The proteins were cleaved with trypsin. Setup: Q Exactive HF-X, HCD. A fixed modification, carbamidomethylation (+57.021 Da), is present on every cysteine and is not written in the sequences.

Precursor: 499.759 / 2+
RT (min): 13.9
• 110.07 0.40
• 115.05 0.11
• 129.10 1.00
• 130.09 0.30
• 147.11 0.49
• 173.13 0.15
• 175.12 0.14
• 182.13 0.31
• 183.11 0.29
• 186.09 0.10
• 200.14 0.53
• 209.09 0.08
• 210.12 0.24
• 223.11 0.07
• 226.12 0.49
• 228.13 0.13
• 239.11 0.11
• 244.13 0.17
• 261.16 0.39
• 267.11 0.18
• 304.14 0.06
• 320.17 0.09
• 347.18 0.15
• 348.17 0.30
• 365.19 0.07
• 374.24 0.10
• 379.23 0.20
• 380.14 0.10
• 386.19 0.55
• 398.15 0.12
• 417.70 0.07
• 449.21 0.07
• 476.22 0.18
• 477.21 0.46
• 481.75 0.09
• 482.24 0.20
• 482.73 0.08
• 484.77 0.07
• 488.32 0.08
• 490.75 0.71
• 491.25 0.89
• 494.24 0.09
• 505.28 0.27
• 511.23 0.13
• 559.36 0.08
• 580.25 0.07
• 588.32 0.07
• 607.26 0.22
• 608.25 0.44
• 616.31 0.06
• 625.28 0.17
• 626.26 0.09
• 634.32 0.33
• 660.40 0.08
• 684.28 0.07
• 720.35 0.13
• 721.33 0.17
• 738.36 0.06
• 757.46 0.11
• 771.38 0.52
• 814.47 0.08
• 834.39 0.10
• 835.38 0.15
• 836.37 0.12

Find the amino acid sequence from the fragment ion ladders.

A precursor at m/z 499.759 with charge 2+ means a neutral mass of 997.503 Da.

y series | from C-terminus | start H2O + H+ (19.018):
y1 147.11: +128.09 = K
y2 261.16: +114.05 = N
y3 374.24: +113.08 = L/I
y4 505.28: +131.04 = M
y5 634.32: +129.04 = E
y6 771.38: +137.06 = H
Difference between MH+ and the last y ion: 227.13 = a gap that could be A + R, or L/I + N, or Q + V

With a proton (1.007) as the starting point, the b ladder from the N-terminus reads:
b2 228.13: +227.12 = a gap that could be A + R, or L/I + N, or Q + V
b3 365.19: +137.06 = H
b4 494.24: +129.05 = E
b5 625.28: +131.04 = M
b6 738.36: +113.08 = L/I
Mass difference, last b ion to MH+ minus H2O: 242.14 = a gap that could be E + L/I, or K + N

These singly charged ions give only part of the sequence: [227.12]HEMLNK. Read L as L or I.

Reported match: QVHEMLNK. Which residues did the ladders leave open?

- QV: calculated 227.127, observed 227.12
Its calculated mass is 997.502 Da, and the precursor gives 997.503.

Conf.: confident
Assigned peaks:
immonium H	110.07
y1-H2O	129.10
y1-NH3	130.09
y1	147.11
a2	200.14
b2-H2O	210.12
b2	228.13
int. HE-CO	239.11
y2-NH3	244.13
y2	261.16
int. HE	267.11
b5-H2O++	304.14
b3-H2O	347.18
b3-NH3	348.17
b3	365.19
y3	374.24
int. HEM-H2O	380.14
y6++	386.19
int. HEM	398.15
b7-H2O++	417.70
b4-H2O	476.22
b4-NH3	477.21
parent-H2O++	490.75
parent-NH3++	491.25
b4	494.24
y4	505.28
int. HEML	511.23
b5-H2O	607.26
b5-NH3	608.25
y5-H2O	616.31
b5	625.28
y5	634.32
b6-H2O	720.35
b6-NH3	721.33
b6	738.36
y6	771.38
b7-H2O	834.39
b7-NH3	835.38